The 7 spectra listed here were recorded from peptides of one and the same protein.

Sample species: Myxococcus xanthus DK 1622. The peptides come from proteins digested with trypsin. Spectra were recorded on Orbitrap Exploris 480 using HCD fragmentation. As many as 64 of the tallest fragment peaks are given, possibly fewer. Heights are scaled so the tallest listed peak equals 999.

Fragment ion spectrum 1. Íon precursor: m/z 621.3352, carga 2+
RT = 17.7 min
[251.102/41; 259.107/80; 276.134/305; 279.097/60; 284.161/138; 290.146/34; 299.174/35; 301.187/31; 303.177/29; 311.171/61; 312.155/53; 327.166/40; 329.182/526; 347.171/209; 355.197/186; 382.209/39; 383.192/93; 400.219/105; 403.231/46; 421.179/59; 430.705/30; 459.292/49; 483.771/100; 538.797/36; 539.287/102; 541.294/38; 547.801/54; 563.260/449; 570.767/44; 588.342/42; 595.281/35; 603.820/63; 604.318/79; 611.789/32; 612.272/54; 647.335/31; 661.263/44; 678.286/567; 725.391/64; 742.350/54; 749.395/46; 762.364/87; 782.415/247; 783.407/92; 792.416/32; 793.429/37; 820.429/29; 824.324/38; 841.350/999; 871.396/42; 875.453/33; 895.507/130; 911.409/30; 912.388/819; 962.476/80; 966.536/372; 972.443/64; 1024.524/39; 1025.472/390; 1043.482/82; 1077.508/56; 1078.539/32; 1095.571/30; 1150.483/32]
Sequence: FQALGHELQAK [firm]
Assignments: 259.107 = b_2-NH3 | 276.134 = b_2 | 329.182 = y_3-NH3 | 347.171 = b_3 | 383.192 = b_7-H2O^2+ | 459.292 = y_4 | 483.771 = y_9^2+ | 538.797 = y_10-H2O^2+ | 547.801 = y_10^2+ | 588.342 = y_5 | 725.391 = y_6 | 782.415 = y_7 | 895.507 = y_8 | 966.536 = y_9 | 1024.524 = b_9 | 1078.539 = b_10-NH3 | 1095.571 = b_10
Probably mixed in: YDSLDEETIR (2+, m/z 620.79): 279.097 = b_2 | 647.335 = y_5 | 762.364 = y_6 | 962.476 = y_8 | 1077.508 = y_9

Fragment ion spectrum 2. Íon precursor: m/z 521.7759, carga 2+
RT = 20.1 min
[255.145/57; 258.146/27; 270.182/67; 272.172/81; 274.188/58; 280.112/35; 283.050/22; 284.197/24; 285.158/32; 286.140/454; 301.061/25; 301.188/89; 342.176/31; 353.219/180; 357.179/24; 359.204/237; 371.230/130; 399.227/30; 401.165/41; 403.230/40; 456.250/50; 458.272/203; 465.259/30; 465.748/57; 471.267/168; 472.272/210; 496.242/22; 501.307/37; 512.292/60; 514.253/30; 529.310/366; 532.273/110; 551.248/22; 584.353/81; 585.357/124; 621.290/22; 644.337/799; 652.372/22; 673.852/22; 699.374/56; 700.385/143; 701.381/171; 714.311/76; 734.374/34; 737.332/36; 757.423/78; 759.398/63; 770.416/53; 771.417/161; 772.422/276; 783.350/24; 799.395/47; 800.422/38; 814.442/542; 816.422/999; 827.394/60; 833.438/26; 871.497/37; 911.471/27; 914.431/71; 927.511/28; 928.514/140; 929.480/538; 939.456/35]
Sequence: LDGLDAVSPR [good]
Assignments: 255.145 = y_2-NH3 | 258.146 = a_3 | 272.172 = y_2 | 286.140 = b_3 | 342.176 = y_3-NH3 | 357.179 = int. GLDA | 359.204 = y_3 | 371.230 = a_4 | 399.227 = b_4 | 401.165 = int. DGLD | 458.272 = y_4 | 496.242 = b_5-H2O | 514.253 = b_5 | 529.310 = y_5 | 644.337 = y_6 | 757.423 = y_7 | 814.442 = y_8
Probably mixed in: LGVADLPAQR (2+, m/z 520.30): 270.182 = b_3 | 471.267 = y_4 | 584.353 = y_5 | 699.374 = y_6 | 770.416 = y_7

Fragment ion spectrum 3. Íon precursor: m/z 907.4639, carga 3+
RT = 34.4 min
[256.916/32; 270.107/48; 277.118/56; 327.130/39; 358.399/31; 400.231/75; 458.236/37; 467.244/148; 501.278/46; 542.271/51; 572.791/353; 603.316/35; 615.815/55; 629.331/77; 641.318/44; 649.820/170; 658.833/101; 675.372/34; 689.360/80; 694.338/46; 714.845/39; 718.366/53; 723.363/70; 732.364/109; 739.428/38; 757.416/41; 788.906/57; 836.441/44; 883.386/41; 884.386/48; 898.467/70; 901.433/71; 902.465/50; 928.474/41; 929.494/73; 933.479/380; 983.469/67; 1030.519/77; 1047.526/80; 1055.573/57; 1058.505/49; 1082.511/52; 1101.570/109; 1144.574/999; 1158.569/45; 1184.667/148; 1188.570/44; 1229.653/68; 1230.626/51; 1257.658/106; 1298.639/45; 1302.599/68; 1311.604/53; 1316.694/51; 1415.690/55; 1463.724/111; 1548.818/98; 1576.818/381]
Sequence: GYLNRPDLTAQSFLPNPFSTTPGAR [firm]
Assignments: 400.231 = y_4 | 458.236 = y_9-H2O^2+ | 467.244 = y_9^2+ | 501.278 = y_5 | 572.791 = y_11^2+ | 629.331 = y_12^2+ | 649.820 = b_12-H2O^2+ | 658.833 = b_12^2+ | 689.360 = y_7 | 723.363 = b_13-H2O^2+ | 732.364 = b_13^2+ | 788.906 = b_14^2+ | 929.494 = b_8 | 933.479 = y_9 | 1030.519 = b_9 | 1047.526 = y_10 | 1101.570 = b_10 | 1144.574 = y_11 | 1257.658 = y_12 | 1298.639 = b_12-H2O | 1463.724 = b_13 | 1548.818 = a_14 | 1576.818 = b_14

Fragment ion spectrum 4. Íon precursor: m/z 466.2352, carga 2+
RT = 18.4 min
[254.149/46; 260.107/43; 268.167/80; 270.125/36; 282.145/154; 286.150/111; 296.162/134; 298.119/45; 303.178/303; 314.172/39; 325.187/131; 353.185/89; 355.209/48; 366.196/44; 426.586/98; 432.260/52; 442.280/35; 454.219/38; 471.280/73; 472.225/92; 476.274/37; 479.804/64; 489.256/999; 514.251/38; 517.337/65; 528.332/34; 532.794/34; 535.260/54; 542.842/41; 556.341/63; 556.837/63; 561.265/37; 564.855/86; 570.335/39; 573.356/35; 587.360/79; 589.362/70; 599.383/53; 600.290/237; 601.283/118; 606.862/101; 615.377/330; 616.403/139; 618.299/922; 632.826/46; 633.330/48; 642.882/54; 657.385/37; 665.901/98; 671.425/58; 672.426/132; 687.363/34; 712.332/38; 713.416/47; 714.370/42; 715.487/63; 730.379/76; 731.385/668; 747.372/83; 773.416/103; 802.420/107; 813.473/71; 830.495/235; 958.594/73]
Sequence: EALEWQR [firm]
Assignments: 286.150 = y_2-NH3 | 296.162 = b_3-H2O | 303.178 = y_2 | 314.172 = b_3 | 366.196 = y_5^2+ | 472.225 = y_3-NH3 | 489.256 = y_3 | 600.290 = y_4-H2O | 618.299 = y_4 | 731.385 = y_5 | 802.420 = y_6

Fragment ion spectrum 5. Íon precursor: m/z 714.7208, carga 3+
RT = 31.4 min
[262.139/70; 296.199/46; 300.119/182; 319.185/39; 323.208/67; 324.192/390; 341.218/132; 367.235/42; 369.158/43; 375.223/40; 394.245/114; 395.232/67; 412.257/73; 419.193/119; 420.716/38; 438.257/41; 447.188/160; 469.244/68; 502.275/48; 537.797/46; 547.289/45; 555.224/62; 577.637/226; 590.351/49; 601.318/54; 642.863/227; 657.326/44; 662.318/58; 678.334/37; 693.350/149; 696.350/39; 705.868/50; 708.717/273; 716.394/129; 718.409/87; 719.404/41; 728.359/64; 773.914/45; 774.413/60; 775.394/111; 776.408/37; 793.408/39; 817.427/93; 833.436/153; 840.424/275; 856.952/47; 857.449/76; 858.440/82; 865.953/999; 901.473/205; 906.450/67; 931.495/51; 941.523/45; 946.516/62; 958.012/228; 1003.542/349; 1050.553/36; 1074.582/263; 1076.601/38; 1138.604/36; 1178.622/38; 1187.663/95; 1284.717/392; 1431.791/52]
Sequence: QVLAPSDFPLAGLDQSKLDK [firm]
Assignments: 262.139 = y_2 | 300.119 = int. PSD | 323.208 = b_3-H2O | 324.192 = b_3-NH3 | 341.218 = b_3 | 375.223 = y_3 | 394.245 = b_4-H2O | 395.232 = b_4-NH3 | 412.257 = b_4 | 447.188 = int. PSDF | 502.275 = y_9^2+ | 537.797 = y_10^2+ | 590.351 = y_5 | 601.318 = y_17^3+ | 642.863 = y_12^2+ | 657.326 = int. PSDFPL | 693.350 = b_7-H2O | 708.717 = prec-H2O^3+ | 716.394 = y_13^2+ | 718.409 = y_6 | 773.914 = y_14^2+ | 774.413 = y_14^2+ 13C | 817.427 = y_15^2+ | 833.436 = y_7 | 840.424 = b_8-H2O | 856.952 = y_16-H2O^2+ | 857.449 = y_16-H2O^2+ 13C | 858.440 = b_8 | 865.953 = y_16^2+ | 901.473 = y_17^2+ | 946.516 = y_8 | 958.012 = y_18^2+ | 1003.542 = y_9 | 1050.553 = b_10-H2O | 1074.582 = y_10 | 1178.622 = b_12-H2O | 1187.663 = y_11 | 1284.717 = y_12 | 1431.791 = y_13

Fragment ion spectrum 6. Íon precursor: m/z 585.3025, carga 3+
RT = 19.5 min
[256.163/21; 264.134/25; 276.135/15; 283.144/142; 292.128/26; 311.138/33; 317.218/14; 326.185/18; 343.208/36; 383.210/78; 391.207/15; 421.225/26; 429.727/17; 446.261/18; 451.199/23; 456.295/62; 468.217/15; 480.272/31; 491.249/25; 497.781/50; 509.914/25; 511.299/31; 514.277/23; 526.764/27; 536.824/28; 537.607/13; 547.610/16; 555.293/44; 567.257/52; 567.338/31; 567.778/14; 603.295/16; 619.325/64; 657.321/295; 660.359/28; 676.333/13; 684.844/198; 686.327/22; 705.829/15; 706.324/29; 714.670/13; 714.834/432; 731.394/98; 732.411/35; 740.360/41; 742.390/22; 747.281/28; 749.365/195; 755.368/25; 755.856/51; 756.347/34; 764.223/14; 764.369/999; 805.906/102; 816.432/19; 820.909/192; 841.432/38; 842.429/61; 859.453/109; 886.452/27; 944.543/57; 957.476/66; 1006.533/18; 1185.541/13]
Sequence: LLVDFNATDREHPAR [firm]
Assignments: 326.185 = y_3-NH3 | 343.208 = y_3 | 383.210 = y_6^2+ | 480.272 = y_4 | 491.249 = y_8^2+ | 509.914 = y_13^3+ | 526.764 = y_9^2+ | 547.610 = y_14^3+ | 657.321 = y_11^2+ | 705.829 = y_12-H2O^2+ | 706.324 = y_12-NH3^2+ | 714.834 = y_12^2+ | 755.368 = y_13-H2O^2+ | 755.856 = y_13-NH3^2+ | 764.369 = y_13^2+ | 820.909 = y_14^2+
Probably mixed in: YFQADVEAVK (2+, m/z 585.30): 311.138 = b_2 | 317.218 = y_3 | 446.261 = y_4 | 660.359 = y_6 | 731.394 = y_7 | 859.453 = y_8

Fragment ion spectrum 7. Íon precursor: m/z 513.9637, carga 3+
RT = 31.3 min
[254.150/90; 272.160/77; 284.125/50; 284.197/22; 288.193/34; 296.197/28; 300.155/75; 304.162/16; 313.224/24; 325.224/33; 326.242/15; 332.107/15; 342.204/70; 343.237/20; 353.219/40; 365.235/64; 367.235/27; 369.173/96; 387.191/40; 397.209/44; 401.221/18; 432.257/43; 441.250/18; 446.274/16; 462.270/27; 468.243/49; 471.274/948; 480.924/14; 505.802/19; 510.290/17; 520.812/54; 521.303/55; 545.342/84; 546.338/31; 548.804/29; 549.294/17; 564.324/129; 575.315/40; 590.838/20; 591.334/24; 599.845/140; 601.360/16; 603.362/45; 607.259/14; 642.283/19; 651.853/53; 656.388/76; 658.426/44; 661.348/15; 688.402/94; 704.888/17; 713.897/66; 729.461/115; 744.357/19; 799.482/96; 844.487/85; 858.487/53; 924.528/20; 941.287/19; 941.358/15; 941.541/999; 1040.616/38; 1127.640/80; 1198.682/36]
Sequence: IDLASVPDALLKER [firm]
Assignments: 254.150 = int. LAS-H2O | 272.160 = int. LAS | 284.125 = int. PDA | 300.155 = int. DLA | 304.162 = y_2 | 342.204 = b_3 | 365.235 = y_6^2+ | 387.191 = int. DLAS | 397.209 = int. PDAL | 432.257 = y_3 | 462.270 = y_8-H2O^2+ | 471.274 = y_8^2+ | 510.290 = int. PDALL | 520.812 = y_9^2+ | 545.342 = y_4 | 564.324 = y_10^2+ | 590.838 = y_11-H2O^2+ | 591.334 = y_11-NH3^2+ | 599.845 = y_11^2+ | 656.388 = y_12^2+ | 658.426 = y_5 | 704.888 = y_13-H2O^2+ | 713.897 = y_13^2+ | 729.461 = y_6 | 844.487 = y_7 | 924.528 = y_8-NH3 | 941.541 = y_8 | 1040.616 = y_9 | 1127.640 = y_10 | 1198.682 = y_11

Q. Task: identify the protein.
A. Non-ribosomal peptide synthase (MXAN_4598, Q1D3K7).